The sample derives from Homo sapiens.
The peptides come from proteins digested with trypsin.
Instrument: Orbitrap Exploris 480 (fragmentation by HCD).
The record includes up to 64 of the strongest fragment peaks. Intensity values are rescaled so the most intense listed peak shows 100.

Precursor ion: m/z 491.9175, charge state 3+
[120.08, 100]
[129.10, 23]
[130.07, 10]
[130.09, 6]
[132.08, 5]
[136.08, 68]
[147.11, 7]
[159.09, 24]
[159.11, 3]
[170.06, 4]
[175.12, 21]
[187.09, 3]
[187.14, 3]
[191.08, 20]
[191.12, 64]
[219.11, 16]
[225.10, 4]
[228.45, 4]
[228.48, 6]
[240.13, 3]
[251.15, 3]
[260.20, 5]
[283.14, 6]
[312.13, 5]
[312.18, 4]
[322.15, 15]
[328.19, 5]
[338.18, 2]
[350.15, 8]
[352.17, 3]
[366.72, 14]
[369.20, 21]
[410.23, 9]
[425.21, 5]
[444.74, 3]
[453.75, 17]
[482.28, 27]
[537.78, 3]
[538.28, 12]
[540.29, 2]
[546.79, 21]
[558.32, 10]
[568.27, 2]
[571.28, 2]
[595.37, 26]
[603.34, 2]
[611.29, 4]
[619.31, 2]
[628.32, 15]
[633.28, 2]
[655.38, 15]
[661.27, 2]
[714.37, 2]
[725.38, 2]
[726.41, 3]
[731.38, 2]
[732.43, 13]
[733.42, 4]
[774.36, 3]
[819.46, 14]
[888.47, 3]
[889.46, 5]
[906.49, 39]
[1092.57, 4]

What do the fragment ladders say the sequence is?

Taking the precursor at m/z 491.9175 with its charge of 3+, we get a neutral mass of 1472.731 Da.

The y ions, taken from the C-terminus, build up from water plus a proton (19.018):
y1 175.12: +156.10 = R
y2 312.18: +137.06 = H
y3 369.20: +57.02 = G
y4 482.28: +113.08 = L/I
y5 595.37: +113.09 = L/I
y6 732.43: +137.06 = H
y7 819.46: +87.03 = S
y8 906.49: +87.03 = S
y9 1092.57: +186.08 = W
Step from the final y ion to the whole peptide (MH+): 381.17 = unidentified residues

Result: {381.17}WSSHLLGHR, incomplete where a mass is shown. Each L may be isoleucine.

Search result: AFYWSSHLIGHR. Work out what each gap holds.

381.17: AFY, 381.169 by calculation
The whole peptide comes to 1472.731 Da, against 1472.731 measured.

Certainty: confident
Peaks accounted for: 120.08 = imm(F); 136.08 = imm(Y); 159.09 = imm(W); 175.12 = y1; 191.12 = a2; 219.11 = b2; 225.10 = internal-SH; 251.15 = internal-HL; 312.13 = internal-SSH; 312.18 = y2; 322.15 = internal-YW-CO; 338.18 = internal-SHL; 350.15 = internal-YW; 352.17 = y3-NH3; 366.72 = y6 2+; 369.20 = y3; 410.23 = y7 2+; 425.21 = internal-SSHL; 444.74 = y8-H2O 2+; 453.75 = y8 2+; 482.28 = y4; 537.78 = y9-H2O 2+; 538.28 = y9-NH3 2+; 546.79 = y9 2+; 595.37 = y5; 619.31 = y10-H2O 2+; 628.32 = y10 2+; 732.43 = y6; 819.46 = y7; 889.46 = y8-NH3; 906.49 = y8; 1092.57 = y9